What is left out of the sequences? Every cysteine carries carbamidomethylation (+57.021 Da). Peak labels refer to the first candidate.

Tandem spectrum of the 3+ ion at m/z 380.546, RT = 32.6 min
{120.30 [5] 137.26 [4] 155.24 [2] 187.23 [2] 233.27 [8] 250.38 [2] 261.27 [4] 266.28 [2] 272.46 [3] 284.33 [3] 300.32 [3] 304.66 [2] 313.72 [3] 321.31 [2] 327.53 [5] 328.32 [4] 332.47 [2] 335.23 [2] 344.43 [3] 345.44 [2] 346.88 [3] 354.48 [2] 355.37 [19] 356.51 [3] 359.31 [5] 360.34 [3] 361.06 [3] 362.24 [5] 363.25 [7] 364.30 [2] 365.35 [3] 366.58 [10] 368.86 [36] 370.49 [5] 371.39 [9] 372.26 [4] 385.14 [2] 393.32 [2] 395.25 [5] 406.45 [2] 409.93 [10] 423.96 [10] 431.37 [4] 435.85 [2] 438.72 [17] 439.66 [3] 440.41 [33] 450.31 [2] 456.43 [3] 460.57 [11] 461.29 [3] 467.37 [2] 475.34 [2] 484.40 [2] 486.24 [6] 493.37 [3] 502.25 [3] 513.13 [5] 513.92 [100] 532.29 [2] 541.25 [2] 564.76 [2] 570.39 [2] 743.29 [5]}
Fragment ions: 284.33 (y2 +EK[+8.0142]), 355.37 (y3 +A), 486.24 (y4 +M), 743.29 (y6 +AW), 440.41 (y7^2+ +K[+8.0142]), 513.92 (y8^2+ +F), 261.27 (b2 +LF), 393.32 (b6^2+), 493.37 (b8^2+ +AE), 233.27 (a2), 356.51 (y3 isotope)
Proposed sequence: LFK[+8.0142]AWMAEK[+8.0142]
Posterior probability: 0.99
PTMs: a heavy SILAC label on K3 and a heavy SILAC label on K9 | Molecular formula: C42[13C]12H82N8[15N]4O12S | Bond coverage: 7 of 8 | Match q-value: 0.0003 | Source protein: eIF5-mimic protein 1 (BZW2, Q9Y6E2) | Residues: 190-198 | Protein's organism: Homo sapiens | Observed mass: 1138.616 Da | Stretches of unproven order: A4-W5

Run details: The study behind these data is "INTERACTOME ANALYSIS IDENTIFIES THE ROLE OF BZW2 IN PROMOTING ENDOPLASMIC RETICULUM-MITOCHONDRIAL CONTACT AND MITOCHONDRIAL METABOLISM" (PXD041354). Species of origin: Homo sapiens. Recorded for this sample: strain: HEK293; material: cells; genotype: stable BZW2 expression; extract: anti-FLAG immunoprecipitation. Cleavage enzyme: trypsin. Fragmentation was carried out by CID, with Orbitrap Fusion as the instrument. Low-resolution MS/MS; allow 0.5 m/z on fragment masses.